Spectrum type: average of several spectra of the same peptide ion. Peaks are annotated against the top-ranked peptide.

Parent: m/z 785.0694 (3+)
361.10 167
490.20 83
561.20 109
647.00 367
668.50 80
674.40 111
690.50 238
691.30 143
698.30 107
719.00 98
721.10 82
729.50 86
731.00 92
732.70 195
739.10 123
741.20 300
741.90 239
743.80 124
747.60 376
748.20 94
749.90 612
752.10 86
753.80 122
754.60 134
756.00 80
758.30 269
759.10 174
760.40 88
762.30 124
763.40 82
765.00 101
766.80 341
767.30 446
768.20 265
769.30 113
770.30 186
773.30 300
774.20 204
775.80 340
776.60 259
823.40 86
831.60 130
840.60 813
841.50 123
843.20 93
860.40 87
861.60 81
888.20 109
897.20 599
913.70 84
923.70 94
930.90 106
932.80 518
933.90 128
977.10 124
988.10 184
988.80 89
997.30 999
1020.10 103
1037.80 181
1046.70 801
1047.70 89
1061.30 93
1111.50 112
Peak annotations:
| m/z | ion |
|---|---|
| 361.10 | b3 |
| 490.20 | b4 |
| 561.20 | b5 |
| 647.00 | y11^2 |
| 674.40 | b6 |
| 690.50 | y12^2 |
| 729.50 | y6 |
| 747.60 | y13^2 |
| 840.60 | y15^2 |
| 860.40 | b8 |
| 897.20 | y16^2 |
| 932.80 | y17^2 |
| 997.30 | y18^2 |
| 1046.70 | y19^2 |
Match: NFVEAIDANSPGFVYRPTSIR, strong
Formula: C106H161N29O32; Matched intensity: 40%; Bonds covered: 9 of 20; From protein: Nucleolar protein dnt1 (dnt1, O74354); Taxon: Schizosaccharomyces pombe; Order not shown by the fragments: N1-F2, D7-A8, P11-Y15, R16-R21

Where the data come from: Origin (species): Schizosaccharomyces pombe. The experiment used CID for fragmentation. Fragment tolerance: 0.5 m/z.